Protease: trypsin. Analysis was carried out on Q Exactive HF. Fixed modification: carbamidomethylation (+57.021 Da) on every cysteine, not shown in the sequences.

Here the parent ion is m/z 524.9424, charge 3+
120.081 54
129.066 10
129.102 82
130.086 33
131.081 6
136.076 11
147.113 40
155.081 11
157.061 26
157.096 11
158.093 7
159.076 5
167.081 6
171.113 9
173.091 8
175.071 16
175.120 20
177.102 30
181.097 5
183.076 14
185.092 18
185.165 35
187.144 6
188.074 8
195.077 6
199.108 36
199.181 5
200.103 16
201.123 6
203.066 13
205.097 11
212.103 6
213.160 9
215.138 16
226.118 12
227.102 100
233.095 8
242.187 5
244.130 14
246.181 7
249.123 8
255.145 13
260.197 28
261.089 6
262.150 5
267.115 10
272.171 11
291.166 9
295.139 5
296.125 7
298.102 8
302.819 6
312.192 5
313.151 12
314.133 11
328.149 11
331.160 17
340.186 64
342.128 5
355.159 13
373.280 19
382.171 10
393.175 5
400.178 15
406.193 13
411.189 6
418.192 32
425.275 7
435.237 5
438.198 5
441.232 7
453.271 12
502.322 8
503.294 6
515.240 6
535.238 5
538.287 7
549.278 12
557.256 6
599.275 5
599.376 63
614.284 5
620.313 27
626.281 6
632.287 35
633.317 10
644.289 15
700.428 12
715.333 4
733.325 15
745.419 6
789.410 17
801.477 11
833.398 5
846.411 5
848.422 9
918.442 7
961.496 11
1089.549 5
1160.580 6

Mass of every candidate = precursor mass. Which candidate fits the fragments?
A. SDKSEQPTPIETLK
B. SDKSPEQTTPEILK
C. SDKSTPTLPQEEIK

B, i.e. SDKSPEQTTPEILK. b and y ions matched: 7 for A, 13 for B and 5 for C.

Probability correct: 0.99
Annotation: 129.10 y1-H2O, 130.09 y1-NH3, 147.11 y1, 175.07 a2, 187.14 y3 2+, 203.07 b2, 242.19 y2-H2O, 249.12 b5-H2O 2+, 260.20 y2, 313.15 b3-H2O, 314.13 b3-NH3, 328.15 TPE internal, 331.16 b3, 340.19 PEI internal, 355.16 PEQ internal, 373.28 y3, 400.18 b4-H2O, 418.19 b4, 441.23 TPEI internal, 453.27 PEIL internal, 502.32 y4, 515.24 b5, 557.26 PEQTT internal, 599.38 y5, 626.28 b6-H2O, 644.29 b6, 700.43 y6, 801.48 y7